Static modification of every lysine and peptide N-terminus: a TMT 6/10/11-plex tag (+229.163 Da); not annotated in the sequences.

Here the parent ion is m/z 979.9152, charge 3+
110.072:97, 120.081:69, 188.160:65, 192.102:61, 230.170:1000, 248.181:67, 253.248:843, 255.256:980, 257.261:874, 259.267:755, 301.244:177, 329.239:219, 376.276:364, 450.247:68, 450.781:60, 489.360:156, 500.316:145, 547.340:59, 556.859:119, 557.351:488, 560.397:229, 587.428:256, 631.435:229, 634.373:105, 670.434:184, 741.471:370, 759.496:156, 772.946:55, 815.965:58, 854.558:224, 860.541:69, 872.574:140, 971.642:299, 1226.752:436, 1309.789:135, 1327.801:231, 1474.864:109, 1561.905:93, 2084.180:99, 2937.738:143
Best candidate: VLDLAIPVNRPGQLQSFLLSGNK
ID confidence: 90%
Lower-ranked matches: none found
Modified residues: only the fixed ones
Elemental formula: C128[13C]8H227N33[15N]2O36
Monoisotopic mass: 2936.7217 Da
Mass error: +0.7 ppm
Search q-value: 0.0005
Organism: Pisum sativum
Peaks accounted for: immonium F at 120.081; tag ion at 230.170; a1 at 301.244; b1 at 329.239; y1 at 376.276; y3 at 547.340; b3 at 557.351; y4 at 634.373; b4 at 670.434; b5 at 741.471; b6 at 854.558; y6 at 860.541; y17 at 2084.180; precursor at 2937.738

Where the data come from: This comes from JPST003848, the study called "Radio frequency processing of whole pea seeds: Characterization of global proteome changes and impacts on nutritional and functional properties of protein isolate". The sample under study is from Lathyrus oleraceus subsp. oleraceus. Conditions of this sample: material: seed protein isolate. Digestion protease: trypsin. Instrument of acquisition: Q Exactive.